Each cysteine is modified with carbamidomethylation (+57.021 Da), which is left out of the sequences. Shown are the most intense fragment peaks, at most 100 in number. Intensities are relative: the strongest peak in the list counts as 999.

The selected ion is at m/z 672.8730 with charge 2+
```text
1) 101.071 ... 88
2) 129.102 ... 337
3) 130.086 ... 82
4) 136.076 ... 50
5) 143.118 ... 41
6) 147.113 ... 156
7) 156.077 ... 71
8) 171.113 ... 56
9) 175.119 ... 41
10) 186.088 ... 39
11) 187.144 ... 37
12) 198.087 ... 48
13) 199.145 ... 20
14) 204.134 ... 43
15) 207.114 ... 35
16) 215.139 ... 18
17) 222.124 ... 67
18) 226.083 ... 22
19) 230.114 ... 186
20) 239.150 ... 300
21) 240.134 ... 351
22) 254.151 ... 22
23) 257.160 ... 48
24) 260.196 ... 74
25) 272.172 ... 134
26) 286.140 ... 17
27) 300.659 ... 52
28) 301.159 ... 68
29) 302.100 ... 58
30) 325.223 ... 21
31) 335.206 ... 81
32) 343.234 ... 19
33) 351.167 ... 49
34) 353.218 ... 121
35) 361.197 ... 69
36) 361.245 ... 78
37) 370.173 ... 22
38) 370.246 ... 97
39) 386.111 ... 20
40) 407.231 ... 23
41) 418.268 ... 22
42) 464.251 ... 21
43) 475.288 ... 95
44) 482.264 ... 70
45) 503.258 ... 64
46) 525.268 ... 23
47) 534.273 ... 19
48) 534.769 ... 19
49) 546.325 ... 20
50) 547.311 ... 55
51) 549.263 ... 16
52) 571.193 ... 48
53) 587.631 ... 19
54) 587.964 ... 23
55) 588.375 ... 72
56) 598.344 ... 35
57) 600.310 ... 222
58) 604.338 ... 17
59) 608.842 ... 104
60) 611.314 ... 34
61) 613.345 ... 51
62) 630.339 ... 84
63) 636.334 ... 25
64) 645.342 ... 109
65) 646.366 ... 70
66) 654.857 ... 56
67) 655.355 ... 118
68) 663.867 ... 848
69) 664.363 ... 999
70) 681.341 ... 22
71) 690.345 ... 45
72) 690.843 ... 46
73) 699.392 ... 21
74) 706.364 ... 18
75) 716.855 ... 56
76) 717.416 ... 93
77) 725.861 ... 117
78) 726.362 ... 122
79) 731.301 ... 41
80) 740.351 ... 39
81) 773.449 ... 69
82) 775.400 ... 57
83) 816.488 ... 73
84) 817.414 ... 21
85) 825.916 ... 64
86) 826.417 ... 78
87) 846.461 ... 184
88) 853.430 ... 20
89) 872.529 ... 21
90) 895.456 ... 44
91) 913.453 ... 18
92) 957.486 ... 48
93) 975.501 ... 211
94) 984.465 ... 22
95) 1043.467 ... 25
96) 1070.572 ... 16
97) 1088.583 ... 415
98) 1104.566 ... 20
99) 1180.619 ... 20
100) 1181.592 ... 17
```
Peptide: QKLEEELNTLK, probability 99%
PTMs: none | Chemical formula: C58H101N15O21 | Mass error: +1.3 ppm | Share of listed intensity explained: 59% | Bonds covered: 10 of 10 | From protein: Transcription elongation factor GreA (greA, A0A3S6QNM6) | Protein positions: 15-25 | Taxon: Liquorilactobacillus hordei | Order taken from the database: none
Peaks accounted for: 101.071 = a1, 129.102 = y1-H2O, 130.086 = y1-NH3, 147.113 = y1, 187.144 = internal TL-CO, 215.139 = internal TL, 239.150 = b2-H2O, 240.134 = b2-NH3, 257.160 = b2, 260.196 = y2, 343.234 = y3-H2O, 353.218 = b3-NH3, 361.245 = y3, 370.246 = b3, 475.288 = y4, 482.264 = b4-NH3, 534.273 = b9-H2O 2+, 534.769 = b9-NH3 2+, 588.375 = y5, 608.842 = y10 2+, 663.867 = precursor-H2O 2+, 664.363 = precursor-NH3 2+, 717.416 = y6, 740.351 = b6-NH3, 846.461 = y7, 853.430 = b7-NH3, 957.486 = y8-H2O, 975.501 = y8, 1070.572 = y9-H2O, 1088.583 = y9, 1180.619 = b10-H2O, 1181.592 = b10-NH3
Likely interfering peptide: QNCQGLVETLGK [z=2] - 204.134 = y2, 418.268 = y4, 547.311 = y5, 816.488 = y8, 1104.566 = y10

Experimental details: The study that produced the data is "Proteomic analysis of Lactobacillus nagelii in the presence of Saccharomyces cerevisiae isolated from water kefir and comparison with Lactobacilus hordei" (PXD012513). The sample: organism: Liquorilactobacillus hordei; strain: TMW 1.1822; material: whole culture cells; treatment: none (single culture); time: 10 hour; medium: water kefir medium. Proteins were digested with trypsin. Setup: Q Exactive HF, HCD.